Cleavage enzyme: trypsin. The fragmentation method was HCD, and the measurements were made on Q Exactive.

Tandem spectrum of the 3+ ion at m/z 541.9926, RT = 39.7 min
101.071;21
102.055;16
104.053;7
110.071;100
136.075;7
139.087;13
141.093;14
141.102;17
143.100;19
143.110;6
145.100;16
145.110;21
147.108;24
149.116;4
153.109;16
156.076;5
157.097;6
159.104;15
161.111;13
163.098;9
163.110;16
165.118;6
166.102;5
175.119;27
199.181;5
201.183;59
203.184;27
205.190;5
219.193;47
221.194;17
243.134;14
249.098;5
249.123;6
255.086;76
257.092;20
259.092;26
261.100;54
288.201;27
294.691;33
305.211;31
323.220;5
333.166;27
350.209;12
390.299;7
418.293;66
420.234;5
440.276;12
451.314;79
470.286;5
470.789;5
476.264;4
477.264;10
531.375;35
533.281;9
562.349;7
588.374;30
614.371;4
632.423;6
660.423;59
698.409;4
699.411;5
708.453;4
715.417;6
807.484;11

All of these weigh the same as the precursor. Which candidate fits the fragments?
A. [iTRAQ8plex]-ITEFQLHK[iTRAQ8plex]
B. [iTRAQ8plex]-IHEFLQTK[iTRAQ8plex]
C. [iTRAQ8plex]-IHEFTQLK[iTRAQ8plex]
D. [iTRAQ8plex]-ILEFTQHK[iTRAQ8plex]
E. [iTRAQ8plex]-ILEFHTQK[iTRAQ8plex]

D
Match counts for b and y ions: 4 for A, 3 for B, 3 for C, 7 for D and 5 for E.

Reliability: confident, 99%
Labelled peaks:
101.071,imm. Q
102.055,imm. E
110.071,imm. H
294.691,y2++
305.211,whole tag
350.209,y3-NH3++
390.299,a1+
418.293,b1+
451.314,y1+
531.375,b2+
588.374,y2+
632.423,a3+
660.423,b3+
807.484,b4+